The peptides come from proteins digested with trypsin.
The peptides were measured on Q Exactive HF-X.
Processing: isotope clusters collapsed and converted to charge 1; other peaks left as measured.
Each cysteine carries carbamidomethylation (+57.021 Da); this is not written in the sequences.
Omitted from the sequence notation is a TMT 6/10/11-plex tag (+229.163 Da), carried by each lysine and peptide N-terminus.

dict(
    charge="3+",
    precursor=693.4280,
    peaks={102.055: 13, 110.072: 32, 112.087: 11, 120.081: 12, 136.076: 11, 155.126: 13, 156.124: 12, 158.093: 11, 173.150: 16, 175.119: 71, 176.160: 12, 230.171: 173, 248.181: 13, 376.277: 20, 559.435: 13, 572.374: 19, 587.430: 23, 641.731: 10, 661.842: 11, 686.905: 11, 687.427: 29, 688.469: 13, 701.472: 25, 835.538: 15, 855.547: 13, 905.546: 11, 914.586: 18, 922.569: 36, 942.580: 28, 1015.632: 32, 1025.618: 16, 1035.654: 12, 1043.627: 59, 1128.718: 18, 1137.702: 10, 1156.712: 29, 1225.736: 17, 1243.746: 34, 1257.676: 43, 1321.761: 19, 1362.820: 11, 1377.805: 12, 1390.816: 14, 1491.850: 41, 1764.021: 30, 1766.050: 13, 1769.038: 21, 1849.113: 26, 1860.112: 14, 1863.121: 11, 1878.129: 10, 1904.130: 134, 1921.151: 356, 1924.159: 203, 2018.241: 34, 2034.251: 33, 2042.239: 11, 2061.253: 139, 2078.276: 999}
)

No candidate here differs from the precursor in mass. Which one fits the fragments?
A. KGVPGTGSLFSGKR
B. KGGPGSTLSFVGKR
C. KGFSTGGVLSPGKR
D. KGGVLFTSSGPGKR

B, namely KGGPGSTLSFVGKR. Matched fragment ions of the b and y series: 4 for A, 15 for B, 4 for C and 6 for D.

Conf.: very high, 99%
Fragment assignments: 2078.276 is parent, 230.171 is tag ion, 175.119 is y1, 1043.627 is b7, 1491.850 is y13, 922.569 is y6, 1243.746 is b9, 1015.632 is a7, 1156.712 is b8, 687.427 is parent-H2O+++, 942.580 is b6, 701.472 is b3, 587.430 is b1, 572.374 is y3-NH3, 914.586 is a6, 1128.718 is a8, 1225.736 is b9-H2O, 1025.618 is b7-H2O, 835.538 is y5, 1390.816 is b10, 688.469 is y4, 559.435 is a1, 855.547 is b5, 1035.654 is y7, 1377.805 is y11, 120.081 is Imm-F, 905.546 is y6-NH3, 1362.820 is a10, 112.087 is Imm-R-NH3, 158.093 is y1-NH3, 686.905 is b10-H2O++